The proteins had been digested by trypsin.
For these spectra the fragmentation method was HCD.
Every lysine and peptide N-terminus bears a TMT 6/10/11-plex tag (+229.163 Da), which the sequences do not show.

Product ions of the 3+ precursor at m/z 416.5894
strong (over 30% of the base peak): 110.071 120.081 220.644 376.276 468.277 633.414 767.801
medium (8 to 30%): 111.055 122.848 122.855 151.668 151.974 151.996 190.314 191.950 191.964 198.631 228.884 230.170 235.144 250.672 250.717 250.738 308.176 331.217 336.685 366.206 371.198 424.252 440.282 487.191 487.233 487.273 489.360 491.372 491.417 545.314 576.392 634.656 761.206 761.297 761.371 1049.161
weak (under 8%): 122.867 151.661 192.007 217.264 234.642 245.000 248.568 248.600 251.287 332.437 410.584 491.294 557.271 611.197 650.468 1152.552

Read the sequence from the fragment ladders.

The neutral mass calculated from the precursor m/z 416.5894 and charge 3+ is 1246.746 Da.

The y-ion series, read from the C-terminus, with a start of 19.018 (water plus a proton):
y1 376.276: +357.258 = K(+229.16)
y2 489.360: +113.084 = L/I
y3 576.392: +87.032 = S
y4 633.414: +57.022 = G
Taking the last y ion from MH+ leaves 614.34 = an open gap

Stepping through the b ions from the N-terminus, beginning from a proton (1.007):
b1 331.217: +330.210 = T with the terminal +229.16
b2 468.277: +137.060 = H

b 468.277 plus y 633.414 differs from the neutral mass plus two protons by 147.07 = F

matched_peptide = THFGSIK; calculated_mass = 1246.744 Da. Telling L from I takes more than these masses.

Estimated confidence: 99%
Interpreted peaks:
| m/z | ion |
|---|---|
| 110.071 | immonium H |
| 120.081 | immonium F |
| 230.170 | whole tag |
| 234.642 | b2++ |
| 308.176 | b3++ |
| 331.217 | b1 |
| 336.685 | b4++ |
| 371.198 | b5-H2O++ |
| 376.276 | y1 |
| 410.584 | precursor-H2O+++ |
| 440.282 | a2 |
| 468.277 | b2 |
| 489.360 | y2 |
| 576.392 | y3 |
| 633.414 | y4 |